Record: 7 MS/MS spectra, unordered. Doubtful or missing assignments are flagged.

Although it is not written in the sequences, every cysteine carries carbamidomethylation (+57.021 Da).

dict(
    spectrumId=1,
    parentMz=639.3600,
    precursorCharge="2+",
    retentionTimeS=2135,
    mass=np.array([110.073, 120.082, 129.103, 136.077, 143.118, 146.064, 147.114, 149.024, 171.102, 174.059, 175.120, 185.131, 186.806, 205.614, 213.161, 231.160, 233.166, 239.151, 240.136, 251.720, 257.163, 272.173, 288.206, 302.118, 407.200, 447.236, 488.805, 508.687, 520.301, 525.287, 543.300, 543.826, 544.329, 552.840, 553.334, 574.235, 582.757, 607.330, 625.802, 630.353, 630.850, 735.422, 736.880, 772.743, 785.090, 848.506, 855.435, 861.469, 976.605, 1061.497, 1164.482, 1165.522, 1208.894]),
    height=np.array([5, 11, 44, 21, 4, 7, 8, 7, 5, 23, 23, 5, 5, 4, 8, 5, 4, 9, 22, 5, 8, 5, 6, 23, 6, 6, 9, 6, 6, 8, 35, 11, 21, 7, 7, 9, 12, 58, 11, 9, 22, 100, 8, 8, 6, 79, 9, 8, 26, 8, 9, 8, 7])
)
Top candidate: [Acetyl]-MQKIKSLMTR (99%)
Precursor mass error: +4.6 ppm | Explained intensity: 61%
Ions assigned: 175.120 y1, 520.301 y4, 607.330 y5, 735.422 y6, 848.506 y7, 976.605 y8, 488.805 y8²⁺, 552.840 y9²⁺, 174.059 b1, 302.118 b2, 543.300 b4, 543.826 y9-H2O²⁺, 544.329 y9-NH3²⁺, 525.287 b4-H2O, 146.064 a1, 630.353 precursor-H2O²⁺, 630.850 precursor-NH3²⁺, 257.163 internal QK

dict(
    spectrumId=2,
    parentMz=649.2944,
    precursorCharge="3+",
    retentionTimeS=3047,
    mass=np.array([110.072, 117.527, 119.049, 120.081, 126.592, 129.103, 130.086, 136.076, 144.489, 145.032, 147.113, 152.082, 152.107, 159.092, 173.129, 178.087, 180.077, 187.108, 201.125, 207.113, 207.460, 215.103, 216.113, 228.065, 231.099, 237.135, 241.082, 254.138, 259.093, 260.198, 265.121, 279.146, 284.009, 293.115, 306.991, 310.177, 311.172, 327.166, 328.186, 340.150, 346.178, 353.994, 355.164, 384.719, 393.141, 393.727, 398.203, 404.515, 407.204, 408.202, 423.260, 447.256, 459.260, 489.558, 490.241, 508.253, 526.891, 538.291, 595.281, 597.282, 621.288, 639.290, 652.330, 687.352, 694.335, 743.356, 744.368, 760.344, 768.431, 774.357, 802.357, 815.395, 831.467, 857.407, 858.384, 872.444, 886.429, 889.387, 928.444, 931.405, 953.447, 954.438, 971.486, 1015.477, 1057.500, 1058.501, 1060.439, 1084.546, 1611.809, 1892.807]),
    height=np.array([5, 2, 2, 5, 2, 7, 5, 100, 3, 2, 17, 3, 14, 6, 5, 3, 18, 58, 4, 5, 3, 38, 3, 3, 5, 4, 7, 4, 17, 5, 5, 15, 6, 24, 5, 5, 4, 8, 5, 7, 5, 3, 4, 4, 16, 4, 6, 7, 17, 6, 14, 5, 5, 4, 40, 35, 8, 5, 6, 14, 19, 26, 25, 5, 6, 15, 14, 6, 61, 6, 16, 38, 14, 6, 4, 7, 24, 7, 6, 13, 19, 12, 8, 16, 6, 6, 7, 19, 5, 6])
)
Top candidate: [Acetyl]-HVQTMYEEAYNDYLK (99%)
Precursor mass error: +2.6 ppm | Explained intensity: 52%
Ions assigned: 147.113 y1, 260.198 y2, 423.260 y3, 538.291 y4, 652.330 y5, 815.395 y6, 408.202 y6²⁺, 886.429 y7, 1015.477 y8, 180.077 b1, 279.146 b2, 407.204 b3, 508.253 b4, 639.290 b5, 802.357 b6, 931.405 b7, 1060.439 b8, 129.103 y1-H2O, 130.086 y1-NH3, 490.241 b4-H2O, 621.288 b5-H2O, 152.082 a1, 774.357 a6, 231.099 internal EE-CO, 241.082 internal EE-H2O, 259.093 internal EE, 265.121 internal YE-CO, 293.115 internal YE, 393.141 internal YND, 110.072 imm H, 136.076 imm Y

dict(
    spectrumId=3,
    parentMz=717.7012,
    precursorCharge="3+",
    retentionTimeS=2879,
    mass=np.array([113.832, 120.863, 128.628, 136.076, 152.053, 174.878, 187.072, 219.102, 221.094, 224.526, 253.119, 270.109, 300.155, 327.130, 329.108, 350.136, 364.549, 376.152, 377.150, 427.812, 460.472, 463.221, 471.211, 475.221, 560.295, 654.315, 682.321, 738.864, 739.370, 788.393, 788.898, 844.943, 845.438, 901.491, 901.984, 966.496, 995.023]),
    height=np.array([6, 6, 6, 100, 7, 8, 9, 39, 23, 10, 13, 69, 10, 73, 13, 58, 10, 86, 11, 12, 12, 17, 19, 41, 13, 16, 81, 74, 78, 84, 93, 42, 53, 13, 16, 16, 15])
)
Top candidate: YGELIVLGYNGSLPN[Deamidated]GDRGR (70%); alternatively YGELIVLGYN[Deamidated]GSLPNGDRGR (20%)
Localization is not certain.
Ions assigned (best match): 560.295 y5, 682.321 y13²⁺, 738.864 y14²⁺, 788.393 y15²⁺, 844.943 y16²⁺, 901.491 y17²⁺, 221.094 b2, 350.136 b3, 463.221 b4, 187.072 internal GE, 270.109 internal PN[Deamidated]G, 300.155 internal GEL, 136.076 imm Y, 739.370 y14²⁺ 13C, 788.898 y15²⁺ 13C, 845.438 y16²⁺ 13C

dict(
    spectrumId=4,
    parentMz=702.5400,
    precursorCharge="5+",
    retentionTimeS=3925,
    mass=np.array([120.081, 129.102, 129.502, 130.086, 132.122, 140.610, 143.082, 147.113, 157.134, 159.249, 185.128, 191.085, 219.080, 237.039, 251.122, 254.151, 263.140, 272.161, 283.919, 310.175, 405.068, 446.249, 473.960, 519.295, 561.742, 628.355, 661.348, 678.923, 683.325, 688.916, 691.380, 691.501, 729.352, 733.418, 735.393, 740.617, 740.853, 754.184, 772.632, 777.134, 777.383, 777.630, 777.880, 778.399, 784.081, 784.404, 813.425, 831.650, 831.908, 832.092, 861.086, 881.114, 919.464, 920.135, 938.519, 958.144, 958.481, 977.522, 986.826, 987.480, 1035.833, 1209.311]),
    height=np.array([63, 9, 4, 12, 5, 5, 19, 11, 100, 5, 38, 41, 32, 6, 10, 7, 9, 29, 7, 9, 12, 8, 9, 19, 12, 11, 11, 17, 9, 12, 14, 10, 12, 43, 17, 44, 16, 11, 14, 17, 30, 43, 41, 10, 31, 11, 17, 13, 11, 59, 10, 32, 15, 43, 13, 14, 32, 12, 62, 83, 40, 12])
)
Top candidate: ALSMFSDDFGSFMRPHSEPLAFPARPGGAGNIK via the M+1 peak (90%)
Explained intensity: 49%
Ions assigned: 147.113 y1, 519.295 y11²⁺, 628.355 y13²⁺, 733.418 y15²⁺, 691.380 y20³⁺, 784.081 y22³⁺, 832.092 y24³⁺, 881.114 y25³⁺, 919.464 y26³⁺, 986.826 y28³⁺, 1035.833 y29³⁺, 185.128 b2, 272.161 b3, 129.102 y1-H2O, 130.086 y1-NH3, 254.151 b3-H2O, 157.134 a2, 191.085 internal SM-CO, 219.080 internal SM, 120.081 imm F

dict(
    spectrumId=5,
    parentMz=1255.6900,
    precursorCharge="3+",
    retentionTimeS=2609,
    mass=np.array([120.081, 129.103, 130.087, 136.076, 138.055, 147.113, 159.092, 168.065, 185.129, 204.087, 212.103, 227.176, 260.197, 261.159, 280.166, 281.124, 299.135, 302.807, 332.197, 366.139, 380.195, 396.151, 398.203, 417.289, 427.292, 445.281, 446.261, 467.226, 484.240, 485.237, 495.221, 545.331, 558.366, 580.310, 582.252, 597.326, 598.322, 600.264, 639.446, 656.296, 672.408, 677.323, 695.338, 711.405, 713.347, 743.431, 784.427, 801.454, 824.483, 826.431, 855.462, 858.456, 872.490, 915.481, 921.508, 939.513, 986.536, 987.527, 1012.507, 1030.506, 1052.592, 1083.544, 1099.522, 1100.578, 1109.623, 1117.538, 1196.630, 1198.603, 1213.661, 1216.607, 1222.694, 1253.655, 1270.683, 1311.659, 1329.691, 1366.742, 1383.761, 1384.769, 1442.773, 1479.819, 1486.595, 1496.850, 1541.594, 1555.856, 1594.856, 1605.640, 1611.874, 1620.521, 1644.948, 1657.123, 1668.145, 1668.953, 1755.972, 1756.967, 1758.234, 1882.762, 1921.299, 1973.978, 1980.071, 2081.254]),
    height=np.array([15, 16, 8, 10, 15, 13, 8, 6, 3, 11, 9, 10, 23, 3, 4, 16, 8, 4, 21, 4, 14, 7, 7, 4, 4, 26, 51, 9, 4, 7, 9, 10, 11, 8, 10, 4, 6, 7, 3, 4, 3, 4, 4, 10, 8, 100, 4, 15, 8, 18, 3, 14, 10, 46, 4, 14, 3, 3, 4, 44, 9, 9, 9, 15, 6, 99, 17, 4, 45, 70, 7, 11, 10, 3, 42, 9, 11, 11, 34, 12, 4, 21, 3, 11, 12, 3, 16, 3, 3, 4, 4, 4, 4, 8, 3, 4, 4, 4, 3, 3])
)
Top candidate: AIFILNEANNLGLLDPNSVSLIILVSDGDPTVGELK via the M+1 peak (90%)
Explained intensity: 78%
Ions assigned: 147.113 y1, 260.197 y2, 446.261 y4, 545.331 y5, 743.431 y7, 858.456 y8, 915.481 y9, 1030.506 y10, 1117.538 y11, 1216.607 y12, 1329.691 y13, 1442.773 y14, 1555.856 y15, 1668.953 y16, 1755.972 y17, 185.129 b2, 332.197 b3, 445.281 b4, 558.366 b5, 672.408 b6, 801.454 b7, 872.490 b8, 986.536 b9, 1100.578 b10, 1213.661 b11, 1270.683 b12, 1383.761 b13, 1496.850 b14, 1611.874 b15, 129.103 y1-H2O, 130.087 y1-NH3, 1099.522 y11-H2O, 1198.603 y12-H2O, 784.427 b7-NH3, 855.462 b8-NH3, 1083.544 b10-NH3, 1196.630 b11-NH3, 1253.655 b12-NH3, 1366.742 b13-NH3, 1479.819 b14-NH3, 1594.856 b15-NH3, 417.289 a4, 212.103 internal PN, 227.176 internal IL, 261.159 internal IF, 281.124 internal PNS-H2O, 299.135 internal PNS, 398.203 internal PNSV, 427.292 internal SLII, 484.240 internal PTVGE, 485.237 internal PNSVS, 597.326 internal PTVGEL, 598.322 internal PNSVSL, 120.081 imm F, 1384.769 b13 13C, 1756.967 y17 13C

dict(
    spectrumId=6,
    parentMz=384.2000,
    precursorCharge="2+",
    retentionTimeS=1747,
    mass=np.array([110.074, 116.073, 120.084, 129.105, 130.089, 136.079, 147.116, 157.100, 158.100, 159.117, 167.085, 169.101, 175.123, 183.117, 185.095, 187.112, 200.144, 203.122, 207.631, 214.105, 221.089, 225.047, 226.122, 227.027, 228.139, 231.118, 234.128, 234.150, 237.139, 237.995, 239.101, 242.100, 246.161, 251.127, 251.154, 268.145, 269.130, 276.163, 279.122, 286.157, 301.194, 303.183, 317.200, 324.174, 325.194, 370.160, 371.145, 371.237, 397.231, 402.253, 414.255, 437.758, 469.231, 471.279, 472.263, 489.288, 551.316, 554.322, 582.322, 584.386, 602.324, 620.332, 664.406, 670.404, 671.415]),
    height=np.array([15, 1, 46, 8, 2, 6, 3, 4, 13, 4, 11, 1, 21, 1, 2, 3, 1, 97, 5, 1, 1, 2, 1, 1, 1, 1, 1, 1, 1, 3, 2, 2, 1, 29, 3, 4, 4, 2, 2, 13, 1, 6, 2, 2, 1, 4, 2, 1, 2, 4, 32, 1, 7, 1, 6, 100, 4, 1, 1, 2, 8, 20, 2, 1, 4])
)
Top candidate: FMSVQR (75%); alternatively other (25%)
Ions assigned: 303.183 y2, 402.253 y3, 279.122 b2, 120.084 imm F

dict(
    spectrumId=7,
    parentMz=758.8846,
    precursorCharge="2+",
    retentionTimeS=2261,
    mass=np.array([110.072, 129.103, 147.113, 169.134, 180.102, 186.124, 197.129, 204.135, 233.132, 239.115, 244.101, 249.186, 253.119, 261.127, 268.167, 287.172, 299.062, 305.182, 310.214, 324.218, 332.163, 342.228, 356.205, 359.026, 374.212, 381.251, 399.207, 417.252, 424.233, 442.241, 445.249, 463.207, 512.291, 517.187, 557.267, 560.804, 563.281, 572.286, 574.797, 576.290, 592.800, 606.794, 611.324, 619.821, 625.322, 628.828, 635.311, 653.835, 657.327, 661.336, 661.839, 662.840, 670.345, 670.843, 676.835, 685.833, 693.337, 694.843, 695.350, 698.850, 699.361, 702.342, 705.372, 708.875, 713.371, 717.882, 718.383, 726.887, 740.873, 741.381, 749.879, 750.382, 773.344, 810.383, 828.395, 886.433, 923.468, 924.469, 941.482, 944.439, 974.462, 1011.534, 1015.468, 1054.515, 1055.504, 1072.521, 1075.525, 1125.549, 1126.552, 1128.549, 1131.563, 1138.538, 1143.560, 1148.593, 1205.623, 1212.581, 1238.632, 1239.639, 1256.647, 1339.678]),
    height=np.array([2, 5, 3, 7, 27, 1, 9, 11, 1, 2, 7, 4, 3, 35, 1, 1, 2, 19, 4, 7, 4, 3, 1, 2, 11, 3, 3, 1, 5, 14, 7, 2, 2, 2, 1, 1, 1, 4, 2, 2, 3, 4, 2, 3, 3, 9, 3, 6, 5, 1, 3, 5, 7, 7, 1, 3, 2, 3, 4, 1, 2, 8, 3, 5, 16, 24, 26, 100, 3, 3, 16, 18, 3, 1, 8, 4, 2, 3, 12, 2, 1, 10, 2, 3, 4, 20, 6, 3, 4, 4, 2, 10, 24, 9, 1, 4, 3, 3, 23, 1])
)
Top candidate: IM[Oxidation]IAMLDRDHTGK (99%)
Precursor mass error: +0.6 ppm | Explained intensity: 70%
Ions assigned: 147.113 y1, 204.135 y2, 305.182 y3, 442.241 y4, 557.267 y5, 713.371 y6, 828.395 y7, 941.482 y8, 1072.521 y9, 1143.560 y10, 572.286 y10²⁺, 1256.647 y11, 628.828 y11²⁺, 702.342 y12²⁺, 261.127 b2, 374.212 b3, 445.249 b4, 576.290 b5, 1075.525 b9, 1212.581 b10, 606.794 b10²⁺, 657.327 b11²⁺, 685.833 b12²⁺, 129.103 y1-H2O, 186.124 y2-H2O, 287.172 y3-H2O, 424.233 y4-H2O, 810.383 y7-H2O, 923.468 y8-H2O, 1054.515 y9-H2O, 1055.504 y9-NH3, 1125.549 y10-H2O, 563.281 y10-H2O²⁺, 1238.632 y11-H2O, 619.821 y11-H2O²⁺, 1339.678 y12-CH4SO, 670.345 y12-CH4SO²⁺, 693.337 y12-H2O²⁺, 197.129 b2-CH4SO, 310.214 b3-CH4SO, 381.251 b4-CH4SO, 512.291 b5-CH4SO, 1011.534 b9-CH4SO, 1148.593 b10-CH4SO, 233.132 a2, 417.252 a4, 726.887 precursor-CH4SO²⁺, 749.879 precursor-H2O²⁺, 239.115 internal HT, 332.163 internal M[Oxidation]IA, 463.207 internal M[Oxidation]IAM, 110.072 imm H, 670.843 y12-CH4SO²⁺ 13C, 750.382 precursor-H2O²⁺ 13C, 1126.552 y10-H2O 13C, 1239.639 y11-H2O 13C

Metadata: Taxon: Homo sapiens. Digestion protease: trypsin. The method of fragmentation was HCD.